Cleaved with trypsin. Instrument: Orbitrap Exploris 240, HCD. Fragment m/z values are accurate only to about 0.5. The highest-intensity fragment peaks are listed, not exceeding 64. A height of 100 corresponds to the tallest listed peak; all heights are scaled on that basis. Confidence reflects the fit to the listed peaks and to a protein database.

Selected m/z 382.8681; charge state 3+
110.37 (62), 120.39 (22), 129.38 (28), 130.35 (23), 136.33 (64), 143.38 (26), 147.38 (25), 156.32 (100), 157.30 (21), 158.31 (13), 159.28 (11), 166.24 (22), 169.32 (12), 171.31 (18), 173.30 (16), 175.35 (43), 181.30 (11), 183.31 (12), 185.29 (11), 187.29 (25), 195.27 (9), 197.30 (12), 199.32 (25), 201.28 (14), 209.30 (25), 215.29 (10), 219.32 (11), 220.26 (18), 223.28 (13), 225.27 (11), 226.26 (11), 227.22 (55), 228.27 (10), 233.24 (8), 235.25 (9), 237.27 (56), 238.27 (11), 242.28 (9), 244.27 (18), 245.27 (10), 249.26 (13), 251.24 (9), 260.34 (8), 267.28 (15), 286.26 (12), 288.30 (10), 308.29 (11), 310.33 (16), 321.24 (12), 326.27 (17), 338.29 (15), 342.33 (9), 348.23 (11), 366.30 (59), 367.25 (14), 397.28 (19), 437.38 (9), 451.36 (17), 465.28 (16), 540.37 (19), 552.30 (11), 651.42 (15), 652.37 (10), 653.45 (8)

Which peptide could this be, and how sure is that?
  VHEVADVAVAH: 99%

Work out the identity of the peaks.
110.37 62 n/a
120.39 22 n/a
129.38 28 n/a
130.35 23 n/a
136.33 64 n/a
143.38 26 n/a
147.38 25 n/a
156.32 100 y_1
157.30 21 n/a
158.31 13 n/a
159.28 11 n/a
166.24 22 n/a
169.32 12 n/a
171.31 18 n/a
173.30 16 n/a
175.35 43 n/a
181.30 11 n/a
183.31 12 n/a
185.29 11 n/a
187.29 25 n/a
195.27 9 n/a
197.30 12 n/a
199.32 25 n/a
201.28 14 n/a
209.30 25 n/a
215.29 10 n/a
219.32 11 n/a
220.26 18 n/a
223.28 13 n/a
225.27 11 n/a
226.26 11 n/a
227.22 55 y_2
228.27 10 n/a
233.24 8 b_4^2
235.25 9 n/a
237.27 56 b_2
238.27 11 n/a
242.28 9 n/a
244.27 18 n/a
245.27 10 n/a
249.26 13 n/a
251.24 9 n/a
260.34 8 n/a
267.28 15 n/a
286.26 12 n/a
288.30 10 n/a
308.29 11 y_3-H2O
310.33 16 n/a
321.24 12 n/a
326.27 17 y_3
338.29 15 a_3
342.33 9 n/a
348.23 11 b_3-H2O
366.30 59 b_3
367.25 14 b_3 iso1
397.28 19 y_4
437.38 9 n/a
451.36 17 n/a
465.28 16 b_4
540.37 19 n/a
552.30 11 n/a
651.42 15 b_6
652.37 10 n/a
653.45 8 n/a

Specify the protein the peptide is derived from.
Reticulon-like protein (102656074, A0A7M7LMQ9), residues 338 to 348.